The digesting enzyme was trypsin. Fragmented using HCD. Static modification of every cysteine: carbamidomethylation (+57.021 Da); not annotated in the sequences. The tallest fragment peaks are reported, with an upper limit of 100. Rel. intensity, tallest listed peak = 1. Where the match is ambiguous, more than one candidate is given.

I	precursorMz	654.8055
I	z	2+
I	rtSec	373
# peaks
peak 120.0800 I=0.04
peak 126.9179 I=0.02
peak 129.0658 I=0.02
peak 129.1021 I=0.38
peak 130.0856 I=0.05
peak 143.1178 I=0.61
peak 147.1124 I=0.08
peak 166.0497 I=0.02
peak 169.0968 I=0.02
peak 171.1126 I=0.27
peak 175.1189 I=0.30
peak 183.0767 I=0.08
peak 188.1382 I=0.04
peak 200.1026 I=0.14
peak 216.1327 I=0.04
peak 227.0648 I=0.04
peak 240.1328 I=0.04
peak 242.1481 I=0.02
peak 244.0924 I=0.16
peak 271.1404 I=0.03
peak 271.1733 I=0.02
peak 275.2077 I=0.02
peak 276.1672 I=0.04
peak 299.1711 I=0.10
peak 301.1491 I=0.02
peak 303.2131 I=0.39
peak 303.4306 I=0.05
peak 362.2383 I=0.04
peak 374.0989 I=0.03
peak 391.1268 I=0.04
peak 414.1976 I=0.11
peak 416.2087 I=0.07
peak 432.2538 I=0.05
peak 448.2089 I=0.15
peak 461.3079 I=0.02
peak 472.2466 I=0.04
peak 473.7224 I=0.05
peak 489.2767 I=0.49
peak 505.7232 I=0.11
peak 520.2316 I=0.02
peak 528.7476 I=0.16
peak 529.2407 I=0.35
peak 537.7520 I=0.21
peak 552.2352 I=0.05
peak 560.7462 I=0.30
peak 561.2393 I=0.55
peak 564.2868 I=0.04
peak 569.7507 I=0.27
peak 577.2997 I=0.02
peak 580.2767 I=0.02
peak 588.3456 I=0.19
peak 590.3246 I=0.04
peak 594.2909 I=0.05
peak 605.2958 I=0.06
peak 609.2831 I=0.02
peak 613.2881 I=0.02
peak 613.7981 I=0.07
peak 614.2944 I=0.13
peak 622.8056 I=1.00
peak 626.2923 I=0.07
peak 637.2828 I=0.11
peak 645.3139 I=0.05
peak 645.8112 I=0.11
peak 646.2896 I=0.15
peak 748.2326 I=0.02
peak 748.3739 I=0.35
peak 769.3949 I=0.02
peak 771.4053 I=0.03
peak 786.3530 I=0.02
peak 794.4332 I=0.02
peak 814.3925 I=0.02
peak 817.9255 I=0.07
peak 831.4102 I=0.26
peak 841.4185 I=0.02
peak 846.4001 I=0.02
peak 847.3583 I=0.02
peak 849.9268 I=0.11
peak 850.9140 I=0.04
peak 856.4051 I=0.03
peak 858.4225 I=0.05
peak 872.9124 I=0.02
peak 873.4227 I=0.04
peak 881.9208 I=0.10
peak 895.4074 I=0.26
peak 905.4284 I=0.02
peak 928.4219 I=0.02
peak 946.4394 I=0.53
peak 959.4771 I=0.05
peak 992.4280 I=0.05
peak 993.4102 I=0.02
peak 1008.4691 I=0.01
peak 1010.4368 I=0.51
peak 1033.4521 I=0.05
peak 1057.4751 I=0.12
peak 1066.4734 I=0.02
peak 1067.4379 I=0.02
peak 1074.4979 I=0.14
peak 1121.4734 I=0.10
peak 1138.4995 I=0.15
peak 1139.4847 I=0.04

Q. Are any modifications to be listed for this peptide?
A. Yes - oxidation on M5.

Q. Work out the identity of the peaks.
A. [(175.12, "y1+ +R"), (303.21, "y2+ +K"), (432.25, "y3+ +E"), (489.28, "y4+ +G"), (588.35, "y5+ +V"), (748.37, "y6+ +C"), (895.41, "y7+ +M(ox)"), (448.21, "y7++"), (1010.44, "y8+ +D"), (505.72, "y8++"), (1138.50, "y9+ +Q"), (569.75, "y9++"), (626.29, "y10++ +L"), (171.11, "b2+ +GL"), (299.17, "b3+ +Q"), (414.20, "b4+ +D"), (472.25, "y4-NH3+"), (831.41, "y7-CH4SO+"), (416.21, "y7-CH4SO++"), (946.44, "y8-CH4SO+"), (992.43, "y8-H2O+"), (993.41, "y8-NH3+"), (473.72, "y8-CH4SO++"), (1074.50, "y9-CH4SO+"), (1121.47, "y9-NH3+"), (537.75, "y9-CH4SO++"), (560.75, "y9-H2O++"), (594.29, "y10-CH4SO++"), (143.12, "a2+"), (271.17, "a3+"), (622.81, "p-CH4SO++"), (646.29, "p-NH3++"), (242.15, "int(LQ)"), (244.09, "int(QD)"), (391.13, "int(QDM(ox))")]

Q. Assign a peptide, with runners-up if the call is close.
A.
- GLQDM(ox)CVGEKR, 99%

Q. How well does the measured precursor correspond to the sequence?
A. Using the theoretical m/z of 654.8054, one obtains an error of +0.2 ppm.

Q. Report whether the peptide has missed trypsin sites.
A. Yes; the enzyme missed 1, after K10.